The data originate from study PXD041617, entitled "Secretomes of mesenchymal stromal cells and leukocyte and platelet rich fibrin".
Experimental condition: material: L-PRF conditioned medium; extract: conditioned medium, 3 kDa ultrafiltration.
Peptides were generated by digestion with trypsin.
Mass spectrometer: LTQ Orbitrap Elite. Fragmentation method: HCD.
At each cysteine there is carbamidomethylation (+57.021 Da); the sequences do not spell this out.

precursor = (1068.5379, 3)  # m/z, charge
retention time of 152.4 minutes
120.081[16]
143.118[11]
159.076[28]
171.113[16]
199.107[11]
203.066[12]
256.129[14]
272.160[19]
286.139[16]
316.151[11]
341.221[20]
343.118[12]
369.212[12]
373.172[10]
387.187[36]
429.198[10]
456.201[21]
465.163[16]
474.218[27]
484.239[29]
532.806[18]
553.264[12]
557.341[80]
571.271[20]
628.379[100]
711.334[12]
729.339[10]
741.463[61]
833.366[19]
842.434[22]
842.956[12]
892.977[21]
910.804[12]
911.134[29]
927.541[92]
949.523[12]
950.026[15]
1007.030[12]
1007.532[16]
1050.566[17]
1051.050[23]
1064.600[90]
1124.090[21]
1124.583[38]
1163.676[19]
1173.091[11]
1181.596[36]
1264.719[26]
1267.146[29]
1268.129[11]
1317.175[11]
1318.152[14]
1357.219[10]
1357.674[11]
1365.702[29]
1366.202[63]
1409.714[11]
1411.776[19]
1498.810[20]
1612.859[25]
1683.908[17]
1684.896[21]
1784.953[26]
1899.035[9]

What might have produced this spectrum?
{"TGLDSPTGIDFSDITANSFTVHWIAPRATI": "99%"}

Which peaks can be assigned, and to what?
628.379 y6, 927.541 y8, 1064.600 y9, 557.341 y5, 1366.202 y25^2 13C, 741.463 y7, 1124.583 y20^2 13C, 1181.596 y21^2, 387.187 b4, 1365.702 y25^2, 484.239 int PTGID, 159.076 b2, 474.218 b5, 1784.953 y16, 1264.719 y11, 1612.859 y14, 842.434 b9, 1124.090 y20^2, 892.977 y16^2, 456.201 b5-18, 1498.810 y13, 571.271 b6, 272.160 b3, 1163.676 y10, 1411.776 y12, 532.806 y9^2, 1683.908 y15, 1050.566 y19^2, 286.139 int GLD, 1007.532 y18^2 13C, 465.163 int DFSD, 120.081 imm F, 171.113 int GL, 950.026 y17^2 13C, 256.129 int PTG, 203.066 int DS, 369.212 int PTGI, 1007.030 y18^2, 949.523 y17^2, 711.334 b8-18, 553.264 b6-18, 1173.091 y21-17^2, 316.151 int LDS, 199.107 int PT, 143.118 int GL-28, 1317.175 y24^2, 729.339 b8, 373.172 int GLDS

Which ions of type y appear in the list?
y5, y6, y7, y8, y9, y10, y11, y12, y13, y14, y15, y16, y17, y18, y19, y20, y21, y24 and y25.